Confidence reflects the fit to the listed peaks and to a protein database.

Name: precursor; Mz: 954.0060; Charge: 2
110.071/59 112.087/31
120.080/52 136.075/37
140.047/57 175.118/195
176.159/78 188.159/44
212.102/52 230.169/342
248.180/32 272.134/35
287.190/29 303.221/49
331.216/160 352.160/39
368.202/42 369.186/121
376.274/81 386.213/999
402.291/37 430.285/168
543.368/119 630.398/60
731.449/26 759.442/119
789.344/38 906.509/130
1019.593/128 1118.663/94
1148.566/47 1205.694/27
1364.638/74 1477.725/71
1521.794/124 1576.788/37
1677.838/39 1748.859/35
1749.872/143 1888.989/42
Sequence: (tmt)-TVLSEFLVSNSDPNR
Conf.: high
Alternative assignments: none found
Precursor error: -1.3 ppm
Intensity explained: 83%
Cleavages seen: 11 of 14
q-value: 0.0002
From protein: HHIP-like protein 1 (NEMVEDRAFT_v1g83517, A7RJ26)
Protein's organism: Nematostella vectensis
Residues whose order the peaks leave open: N10-D12, P13-N14
Peak identities: 112.087: imm(R-NH3); 120.080: imm(F); 175.118: y1; 212.102: int PN; 230.169: whole tag; 272.134: y2-NH3; 303.221: a1; 331.216: b1; 368.202: y3-H2O; 369.186: y3-NH3; 386.213: y3; 402.291: a2; 430.285: b2; 543.368: b3; 630.398: b4; 731.449: a5; 759.442: b5; 789.344: y7; 906.509: b6; 1019.593: b7; 1118.663: b8; 1148.566: y10; 1205.694: b9; 1364.638: y12; 1477.725: y13; 1521.794: b12; 1576.788: y14

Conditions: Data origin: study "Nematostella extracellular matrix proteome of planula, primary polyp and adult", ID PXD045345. Biological source: Nematostella vectensis. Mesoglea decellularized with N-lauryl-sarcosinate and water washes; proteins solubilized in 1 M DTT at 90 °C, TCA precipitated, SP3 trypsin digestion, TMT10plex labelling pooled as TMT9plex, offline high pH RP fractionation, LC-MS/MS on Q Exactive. Experimental condition: material: decellularized mesoglea (extracellular matrix). Protease for the digest: trypsin. Source instrument: Q Exactive.